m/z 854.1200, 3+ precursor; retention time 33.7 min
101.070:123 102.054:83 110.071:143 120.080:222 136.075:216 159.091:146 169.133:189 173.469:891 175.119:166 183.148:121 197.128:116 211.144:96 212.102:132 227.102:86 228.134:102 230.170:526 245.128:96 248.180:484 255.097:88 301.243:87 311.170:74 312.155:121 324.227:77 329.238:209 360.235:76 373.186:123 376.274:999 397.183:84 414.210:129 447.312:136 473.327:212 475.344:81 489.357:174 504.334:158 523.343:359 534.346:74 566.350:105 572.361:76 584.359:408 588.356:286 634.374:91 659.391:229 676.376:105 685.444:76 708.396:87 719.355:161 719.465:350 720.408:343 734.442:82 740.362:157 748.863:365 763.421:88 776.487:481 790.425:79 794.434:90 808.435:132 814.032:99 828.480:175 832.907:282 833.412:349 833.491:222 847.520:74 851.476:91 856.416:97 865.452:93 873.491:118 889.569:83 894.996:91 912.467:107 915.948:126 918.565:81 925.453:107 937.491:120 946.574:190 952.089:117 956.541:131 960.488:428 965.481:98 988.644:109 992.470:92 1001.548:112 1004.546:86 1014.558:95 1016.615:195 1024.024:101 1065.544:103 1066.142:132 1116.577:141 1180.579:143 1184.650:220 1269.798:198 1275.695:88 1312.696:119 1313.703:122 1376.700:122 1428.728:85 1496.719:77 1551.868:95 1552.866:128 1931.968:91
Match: [+229.1629]-VPGTPFQLDPVN[+0.9840]GAFNIGAM[+15.9949]IR (prob. 0.98)
Modifications: a TMT 6/10/11-plex tag on the N-terminus, deamidation on N12 and oxidation on M20
Theoretical neutral mass: 2559.3358 Da
Explained intensity: 22%
Bond coverage: 11 of 21
Protein match: 2-methylcitrate dehydratase-like protein (CTHT_0013170, G0S1D1)
Location: 145-166
Organism: Chaetomium thermophilum
Observed mass: 2559.338 Da
Interpreted peaks:
175.119	y1
676.376	y6
790.425	y7
937.491	y8
1065.544	y10
1180.579	y11
1376.700	y13
329.238	b1
584.359	b4
828.480	b6
956.541	b7
1184.650	b9
245.128	y4-17^2+
873.491	y8-64
1001.548	y10-64
1116.577	y11-64
1312.696	y13-64
566.350	b4-18
301.243	a1
101.070	imm Q
120.080	imm F
230.170	tag ion
1313.703	y13-64 iso1

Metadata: The sample is from Thermochaetoides thermophila. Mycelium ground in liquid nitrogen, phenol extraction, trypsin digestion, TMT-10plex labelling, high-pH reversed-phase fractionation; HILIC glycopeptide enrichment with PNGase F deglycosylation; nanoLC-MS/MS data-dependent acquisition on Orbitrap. Sample conditions: strain: CGMCC 3.17990; material: mycelium; medium: CCM medium; time: 3 days growth; temperature: 30, 50 and 55 °C mixed in one TMT set; fraction: 2. enzyme=trypsin. MS2 spectra: HCD, acquired on Q Exactive Plus.